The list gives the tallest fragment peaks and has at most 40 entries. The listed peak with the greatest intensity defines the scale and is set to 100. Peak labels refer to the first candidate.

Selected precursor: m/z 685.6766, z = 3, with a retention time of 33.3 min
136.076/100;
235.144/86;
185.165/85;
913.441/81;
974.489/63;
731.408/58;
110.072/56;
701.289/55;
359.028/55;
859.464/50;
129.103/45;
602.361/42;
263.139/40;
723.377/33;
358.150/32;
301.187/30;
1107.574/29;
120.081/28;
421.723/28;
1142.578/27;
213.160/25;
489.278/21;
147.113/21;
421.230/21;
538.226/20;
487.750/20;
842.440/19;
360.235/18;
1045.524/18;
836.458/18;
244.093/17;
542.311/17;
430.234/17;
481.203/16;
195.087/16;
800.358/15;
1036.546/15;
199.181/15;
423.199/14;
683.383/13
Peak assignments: 147.113 y1 +K, 360.235 y3 +RG, 489.278 y4 +E, 602.361 y5 +I, 731.408 y6 +E, 859.464 y7 +Q, 430.234 y7 2+, 974.489 y8 +N(+0.98), 487.750 y8 2+, 1045.524 y9 +A, 1142.578 y10 +P, 213.160 b2 +IV, 683.383 b6, 913.441 b8 +DD, 129.103 y1-H2O, 842.440 y7-NH3, 421.230 y7-H2O 2+, 421.723 y7-NH3 2+, 185.165 a2, 195.087 internal-GH, 235.144 internal-VY-CO, 244.093 internal-N(+0.98)Q, 263.139 internal-VY, 358.150 internal-YGH, 423.199 internal-GHLD, 481.203 internal-HLDD, 110.072 imm H, 136.076 imm Y
ID: IVYGHLDDPAN(+0.98)QEIERGK
Estimated confidence: confident
Elemental formula: C89H139N25O31
Calculated mass: 2054.0069 Da
Error: +0.5 ppm
Explained intensity: 76%
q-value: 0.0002
Source protein: Aconitate hydratase, mitochondrial (Aco2, Q99KI0)
Position in protein: 69-86
Protein's organism: Mus musculus

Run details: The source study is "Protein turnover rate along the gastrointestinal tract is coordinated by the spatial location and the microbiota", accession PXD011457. Sample from Mus musculus. Enzymatic digestion was performed using trypsin. Fragmented by HCD.